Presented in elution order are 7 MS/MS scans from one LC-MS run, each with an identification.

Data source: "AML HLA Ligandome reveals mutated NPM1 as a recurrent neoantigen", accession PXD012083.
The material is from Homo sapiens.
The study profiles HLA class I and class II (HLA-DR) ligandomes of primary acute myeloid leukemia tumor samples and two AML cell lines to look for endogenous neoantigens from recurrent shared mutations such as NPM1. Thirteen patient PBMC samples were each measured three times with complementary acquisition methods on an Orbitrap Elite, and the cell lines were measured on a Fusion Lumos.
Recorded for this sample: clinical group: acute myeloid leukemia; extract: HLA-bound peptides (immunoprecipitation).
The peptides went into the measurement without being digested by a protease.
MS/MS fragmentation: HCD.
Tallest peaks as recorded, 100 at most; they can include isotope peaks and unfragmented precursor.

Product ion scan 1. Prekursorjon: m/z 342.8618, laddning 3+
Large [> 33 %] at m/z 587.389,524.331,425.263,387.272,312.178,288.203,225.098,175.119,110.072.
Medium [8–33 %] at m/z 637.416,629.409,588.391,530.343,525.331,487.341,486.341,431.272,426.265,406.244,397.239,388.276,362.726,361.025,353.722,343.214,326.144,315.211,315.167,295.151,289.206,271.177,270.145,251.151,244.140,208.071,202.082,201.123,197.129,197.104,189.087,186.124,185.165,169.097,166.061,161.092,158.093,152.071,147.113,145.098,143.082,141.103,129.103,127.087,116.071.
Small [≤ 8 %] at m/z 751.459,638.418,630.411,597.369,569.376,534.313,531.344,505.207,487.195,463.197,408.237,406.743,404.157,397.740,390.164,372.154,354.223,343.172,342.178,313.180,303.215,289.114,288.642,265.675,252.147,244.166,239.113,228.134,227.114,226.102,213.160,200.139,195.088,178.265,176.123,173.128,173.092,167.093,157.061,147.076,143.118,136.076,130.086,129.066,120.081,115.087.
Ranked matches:
* TSSNLVIHR, high, 85%
* anything else, very low, 15%
Modified residues: none
Formula: C43H75N15O14
Error: +1.7 ppm
Annotation: y1 at 175.12; y2 at 312.18; y3 at 425.26; y4 at 524.33; y5 at 637.42; y6 at 751.46; b2 at 189.09; b4 at 390.16; y1-NH3 at 158.09; y2-NH3 at 295.15; y3-NH3 at 408.24; b4-H2O at 372.15; a2 at 161.09; int(SSN) at 289.11; int(SNL) at 315.17; imm(H) at 110.07; y1 isotope at 176.12; y2 isotope at 313.18; y3 isotope at 426.27; y4 isotope at 525.33; y5 isotope at 638.42

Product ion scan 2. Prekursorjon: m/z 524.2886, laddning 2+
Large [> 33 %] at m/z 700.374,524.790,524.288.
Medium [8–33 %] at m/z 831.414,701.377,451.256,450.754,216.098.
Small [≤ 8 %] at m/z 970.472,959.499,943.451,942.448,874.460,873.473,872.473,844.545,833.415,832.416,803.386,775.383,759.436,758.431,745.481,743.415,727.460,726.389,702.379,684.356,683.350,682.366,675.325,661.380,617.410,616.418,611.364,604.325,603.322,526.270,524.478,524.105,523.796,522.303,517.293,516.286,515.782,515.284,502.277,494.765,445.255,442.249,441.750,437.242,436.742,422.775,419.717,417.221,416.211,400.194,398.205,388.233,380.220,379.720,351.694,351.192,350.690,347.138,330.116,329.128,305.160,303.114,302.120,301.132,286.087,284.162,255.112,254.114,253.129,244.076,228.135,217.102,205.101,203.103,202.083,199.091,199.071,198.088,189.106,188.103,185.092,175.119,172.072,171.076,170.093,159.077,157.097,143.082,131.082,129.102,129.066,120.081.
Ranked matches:
* ASNPRVTRF, high, 90%
Modified residues: none
Formula: C45H74N16O13
Error: +0.5 ppm
Annotation: y4 at 522.30; y6^2+ at 388.23; y7^2+ at 445.26; b2 at 159.08; b5 at 526.27; b7 at 726.39; b8^2+ at 441.75; y2-NH3 at 305.16; y5-NH3 at 661.38; y6-NH3 at 758.43; y6-NH3^2+ at 379.72; y7-NH3 at 872.47; y7-NH3^2+ at 436.74; y8-NH3 at 959.50; b3-H2O at 255.11; a2 at 131.08; precursor-H2O^2+ at 515.28; precursor-NH3^2+ at 515.78; precursor^2+ at 524.29; imm(F) at 120.08; y6-NH3^2+ isotope at 380.22; y7-NH3^2+ isotope at 437.24; b8^2+ isotope at 442.25; precursor-NH3^2+ isotope at 516.29; precursor^2+ isotope at 524.79; y6-NH3 isotope at 759.44; y7-NH3 isotope at 873.47

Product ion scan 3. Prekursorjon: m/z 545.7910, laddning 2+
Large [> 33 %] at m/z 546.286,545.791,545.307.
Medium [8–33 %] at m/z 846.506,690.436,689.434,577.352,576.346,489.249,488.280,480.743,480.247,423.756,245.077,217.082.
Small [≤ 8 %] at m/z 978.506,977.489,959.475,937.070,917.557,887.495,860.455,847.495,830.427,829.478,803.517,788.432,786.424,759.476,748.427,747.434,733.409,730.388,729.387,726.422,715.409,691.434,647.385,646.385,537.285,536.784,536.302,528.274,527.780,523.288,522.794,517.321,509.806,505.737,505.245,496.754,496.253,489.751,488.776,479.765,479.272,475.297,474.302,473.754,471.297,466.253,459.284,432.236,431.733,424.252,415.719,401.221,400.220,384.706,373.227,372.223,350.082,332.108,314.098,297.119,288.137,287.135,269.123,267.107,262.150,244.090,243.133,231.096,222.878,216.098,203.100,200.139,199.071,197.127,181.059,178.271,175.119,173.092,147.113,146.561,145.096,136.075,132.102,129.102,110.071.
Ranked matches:
* DESIRKTEI, very high, 99%
Modified residues: none
Formula: C45H79N13O18
Error: +0.8 ppm
Annotation: y1 at 132.10; y5 at 646.39; y6 at 759.48; y7 at 846.51; y7^2+ at 423.76; y8^2+ at 488.28; b2 at 245.08; b3 at 332.11; b6 at 729.39; b7 at 830.43; b7^2+ at 415.72; b8 at 959.48; b8^2+ at 480.25; y2-H2O at 243.13; y7-NH3 at 829.48; y8-H2O^2+ at 479.27; y8-NH3^2+ at 479.77; b3-H2O at 314.10; a2 at 217.08; precursor-H2O^2+ at 536.78; precursor^2+ at 545.79; precursor-H2O^2+ isotope at 537.29; y5 isotope at 647.39; b6 isotope at 730.39

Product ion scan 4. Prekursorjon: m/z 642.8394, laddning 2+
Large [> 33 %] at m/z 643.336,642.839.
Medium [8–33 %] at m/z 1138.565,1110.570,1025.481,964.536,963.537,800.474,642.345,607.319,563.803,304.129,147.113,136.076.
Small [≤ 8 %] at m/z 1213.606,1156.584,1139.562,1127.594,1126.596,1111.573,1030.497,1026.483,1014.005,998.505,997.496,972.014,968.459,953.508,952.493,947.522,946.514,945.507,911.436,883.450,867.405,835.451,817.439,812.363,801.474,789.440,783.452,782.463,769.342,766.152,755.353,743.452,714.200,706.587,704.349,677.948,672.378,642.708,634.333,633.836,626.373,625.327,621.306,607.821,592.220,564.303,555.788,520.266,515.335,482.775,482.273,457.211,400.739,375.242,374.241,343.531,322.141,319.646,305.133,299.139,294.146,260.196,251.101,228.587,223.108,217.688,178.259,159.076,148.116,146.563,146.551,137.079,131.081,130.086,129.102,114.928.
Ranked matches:
* ASYYGGRGVGGIK, very high, 99%
Modified residues: none
Formula: C57H89N17O17
Error: +1.6 ppm
Annotation: y1 at 147.11; y2 at 260.20; y4 at 374.24; y8 at 743.45; y9 at 800.47; y9^2+ at 400.74; y10 at 963.54; y10^2+ at 482.27; y11 at 1126.60; y11^2+ at 563.80; y12^2+ at 607.32; b2 at 159.08; b3 at 322.14; b7 at 755.35; b8 at 812.36; b9 at 911.44; b10 at 968.46; b11 at 1025.48; b12 at 1138.57; y1-H2O at 129.10; y1-NH3 at 130.09; y9-NH3 at 783.45; y10-NH3 at 946.51; b3-H2O at 304.13; a2 at 131.08; a3 at 294.15; a12 at 1110.57; precursor-H2O^2+ at 633.84; precursor^2+ at 642.84; int(SY-CO) at 223.11; int(SY) at 251.10; imm(Y) at 136.08; imm(Y) isotope at 137.08; y1 isotope at 148.12; b3-H2O isotope at 305.13; y4 isotope at 375.24; y10^2+ isotope at 482.78; y11^2+ isotope at 564.30; y12^2+ isotope at 607.82; precursor-H2O^2+ isotope at 634.33; precursor^2+ isotope at 643.34; y9 isotope at 801.47; y10-NH3 isotope at 947.52; y10 isotope at 964.54; b11 isotope at 1026.48; a12 isotope at 1111.57; y11 isotope at 1127.59; b12 isotope at 1139.56

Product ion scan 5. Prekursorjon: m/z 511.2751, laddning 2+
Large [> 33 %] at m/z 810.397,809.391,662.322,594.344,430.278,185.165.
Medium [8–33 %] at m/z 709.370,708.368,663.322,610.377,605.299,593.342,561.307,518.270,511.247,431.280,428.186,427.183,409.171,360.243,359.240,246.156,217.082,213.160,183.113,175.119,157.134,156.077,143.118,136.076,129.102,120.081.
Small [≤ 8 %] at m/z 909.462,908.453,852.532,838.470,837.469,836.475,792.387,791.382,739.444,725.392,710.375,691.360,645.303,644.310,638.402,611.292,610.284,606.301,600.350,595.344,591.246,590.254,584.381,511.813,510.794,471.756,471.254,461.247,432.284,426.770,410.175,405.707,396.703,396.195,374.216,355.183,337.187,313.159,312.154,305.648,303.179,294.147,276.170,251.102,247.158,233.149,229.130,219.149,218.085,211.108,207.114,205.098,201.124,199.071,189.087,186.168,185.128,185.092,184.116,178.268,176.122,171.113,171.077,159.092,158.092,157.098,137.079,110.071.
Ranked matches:
* LVFGSGSAAGR, very high, 98%
Modified residues: none
Formula: C44H72N14O14
Error: +0.4 ppm
Annotation: y1 at 175.12; y3 at 303.18; y4 at 374.22; y5 at 461.25; y6 at 518.27; y7 at 605.30; y8 at 662.32; y9 at 809.39; y10 at 908.45; b2 at 213.16; b6 at 561.31; y1-NH3 at 158.09; y7-H2O^2+ at 294.15; y8-H2O at 644.31; y8-NH3 at 645.30; y9-H2O at 791.38; y9-H2O^2+ at 396.20; a2 at 185.17; int(FG) at 205.10; imm(F) at 120.08; y1 isotope at 176.12; a2 isotope at 186.17; y7 isotope at 606.30; y8 isotope at 663.32; y9-H2O isotope at 792.39; y9 isotope at 810.40; y10 isotope at 909.46

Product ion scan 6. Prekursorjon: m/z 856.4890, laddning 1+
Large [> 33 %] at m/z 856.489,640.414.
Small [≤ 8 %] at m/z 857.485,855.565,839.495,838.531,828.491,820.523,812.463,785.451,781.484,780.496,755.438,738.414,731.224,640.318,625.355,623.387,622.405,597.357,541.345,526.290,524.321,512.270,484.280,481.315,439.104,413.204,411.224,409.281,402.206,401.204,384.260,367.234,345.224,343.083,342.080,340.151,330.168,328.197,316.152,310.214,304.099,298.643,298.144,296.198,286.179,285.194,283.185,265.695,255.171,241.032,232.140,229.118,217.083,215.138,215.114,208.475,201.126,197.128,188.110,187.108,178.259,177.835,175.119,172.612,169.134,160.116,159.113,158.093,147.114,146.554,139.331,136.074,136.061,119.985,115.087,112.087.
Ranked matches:
* TDVPVIGR, very high, 99%
Modified residues: none
Formula: C37H65N11O12
Error: +0.4 ppm
Annotation: y1 at 175.12; y2 at 232.14; y3 at 345.22; y5 at 541.35; y6 at 640.41; y7 at 755.44; b2 at 217.08; b3 at 316.15; b4 at 413.20; b5 at 512.27; b6 at 625.36; y5-NH3 at 524.32; y6-NH3 at 623.39; y7-NH3 at 738.41; a6 at 597.36; precursor at 856.49; int(VP-CO) at 169.13; int(VP) at 197.13; int(VPV) at 296.20; int(PVI) at 310.21; int(PVIG) at 367.23; int(VPVI) at 409.28; int(DVPV) at 411.22; imm(R-NH3) at 112.09; precursor isotope at 857.49

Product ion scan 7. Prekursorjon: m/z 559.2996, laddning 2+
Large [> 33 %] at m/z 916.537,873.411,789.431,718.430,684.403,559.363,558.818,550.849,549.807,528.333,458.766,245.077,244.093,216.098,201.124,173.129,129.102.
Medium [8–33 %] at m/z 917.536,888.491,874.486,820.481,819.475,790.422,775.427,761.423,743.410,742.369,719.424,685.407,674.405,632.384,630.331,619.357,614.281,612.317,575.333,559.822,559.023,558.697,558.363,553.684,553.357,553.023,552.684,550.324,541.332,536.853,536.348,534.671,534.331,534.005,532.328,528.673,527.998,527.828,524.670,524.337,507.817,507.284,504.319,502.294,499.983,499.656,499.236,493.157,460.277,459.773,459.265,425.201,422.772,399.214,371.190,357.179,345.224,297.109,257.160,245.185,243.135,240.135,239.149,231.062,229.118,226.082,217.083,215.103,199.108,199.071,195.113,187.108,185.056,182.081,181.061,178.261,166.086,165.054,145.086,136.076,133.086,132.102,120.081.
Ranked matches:
* NELEQKMLL, very high, 99%
Modified residues: none
Formula: C48H84N12O16S
Error: -0.2 ppm
Annotation: y1 at 132.10; y2 at 245.19; y4 at 504.32; y5 at 632.38; y6 at 761.42; b2 at 244.09; b3 at 357.18; b5 at 614.28; b6 at 742.37; b7 at 873.41; y6-H2O at 743.41; b2-H2O at 226.08; a2 at 216.10